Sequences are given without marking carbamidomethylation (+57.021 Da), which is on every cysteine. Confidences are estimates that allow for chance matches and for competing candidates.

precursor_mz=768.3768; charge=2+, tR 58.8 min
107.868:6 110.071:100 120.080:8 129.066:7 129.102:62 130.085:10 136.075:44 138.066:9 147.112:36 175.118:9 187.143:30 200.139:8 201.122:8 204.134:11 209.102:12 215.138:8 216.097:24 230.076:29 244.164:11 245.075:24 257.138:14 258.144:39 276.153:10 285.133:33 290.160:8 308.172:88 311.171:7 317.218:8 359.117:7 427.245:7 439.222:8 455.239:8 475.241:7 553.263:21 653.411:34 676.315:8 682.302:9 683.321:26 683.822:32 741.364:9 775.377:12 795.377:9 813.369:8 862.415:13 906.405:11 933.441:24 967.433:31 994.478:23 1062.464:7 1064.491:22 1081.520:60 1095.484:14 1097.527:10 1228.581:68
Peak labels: 147.112 y1 +K, 276.153 y2 +E, 439.222 y3 +Y, 553.263 y4 +N, 682.302 y5 +E, 795.377 y6 +L, 994.478 y8 +AQ, 1081.520 y9 +S, 1228.581 y10 +F, 683.321 y11²⁺ +H, 308.172 b3 +VAH, 455.239 b4 +F, 741.364 b7 +SAQ, 1097.527 b10 +LEN, 129.102 y1-H2O, 130.085 y1-NH3, 258.144 y2-H2O, 906.405 y7-NH3, 1064.491 y9-NH3, 290.160 b3-H2O, 427.245 a4, 209.102 int AH, 257.138 int HF-CO, 285.133 int HF, 110.071 imm(H), 120.080 imm(F), 136.075 imm(Y), 683.822 y11²⁺ iso1
Candidate sequences:
1) VAHFSAQLENYEK: 0.99
Modified residues: none
Chemical formula: C69H102N18O22
Precursor error: -1.7 ppm
Intensity explained: 68%
Bonds covered: 10 of 12
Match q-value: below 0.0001
Measured neutral mass: 1534.739 Da
Residues whose order the peaks leave open: V1-A2, A6-Q7

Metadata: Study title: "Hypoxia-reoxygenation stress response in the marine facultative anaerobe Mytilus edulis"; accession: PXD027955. Organism of origin: Mytilus edulis. Conditions of this sample: material: digestive gland mitochondria; extract: phosphoprotein enrichment; treatment: normoxic control. Protein cleavage by trypsin. Run on Q Exactive.